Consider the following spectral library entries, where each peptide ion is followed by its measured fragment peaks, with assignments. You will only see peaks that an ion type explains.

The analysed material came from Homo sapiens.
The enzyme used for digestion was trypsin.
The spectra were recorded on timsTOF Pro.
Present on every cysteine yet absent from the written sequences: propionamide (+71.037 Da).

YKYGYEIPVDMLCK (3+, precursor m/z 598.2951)
288.136 62 internal-LC
292.169 47 b2
312.155 116 internal-PVD
321.163 61 y2
384.155 47 internal-YGY
438.722 555 y7++
443.193 113 internal-PVDM
455.226 44 b3
512.254 52 b4
557.278 45 b9++
565.282 161 y4
647.313 32 a5
675.315 37 b5
680.309 497 y5
776.359 74 a6
779.376 455 y6
786.349 135 b6-H2O
787.324 37 b6-NH3
804.354 484 b6
858.418 32 y7-H2O
876.432 999 y7
899.429 49 b7-H2O
900.430 73 b7-NH3
917.434 244 b7
Estimated confidence: very high, 99%

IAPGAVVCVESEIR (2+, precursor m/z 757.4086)
288.203 70 y2
339.205 24 b4
424.258 163 internal-PGAVV
552.792 27 y9++
608.385 72 b7
633.315 120 y5
656.344 22 y12-H2O++
665.345 999 y12++
700.858 335 y13++
732.386 165 y6
889.405 24 y7-NH3
906.438 406 y7
1005.500 380 y8
1104.569 145 y9
1175.605 45 y10
1232.626 55 y11
1329.672 122 y12
Estimated confidence: very high, 99%

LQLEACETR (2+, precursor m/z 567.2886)
225.126 14 b2-NH3
242.150 60 b2
276.168 65 y2
353.183 14 internal-QLE-H2O
355.236 23 b3
371.191 27 internal-QLE
375.136 12 internal-EAC
405.212 96 y3
488.220 11 internal-LEAC
501.738 118 y8-H2O++
558.770 10 parent-NH3++
562.232 45 y4-NH3
579.257 168 y4
633.268 18 y5-NH3
650.292 383 y5
761.325 78 y6-H2O
762.317 31 y6-NH3
779.335 522 y6
874.410 20 y7-H2O
875.400 36 y7-NH3
892.418 999 y7
1002.467 13 y8-H2O
1003.450 165 y8-NH3
1020.479 91 y8
Estimated confidence: very high, 99%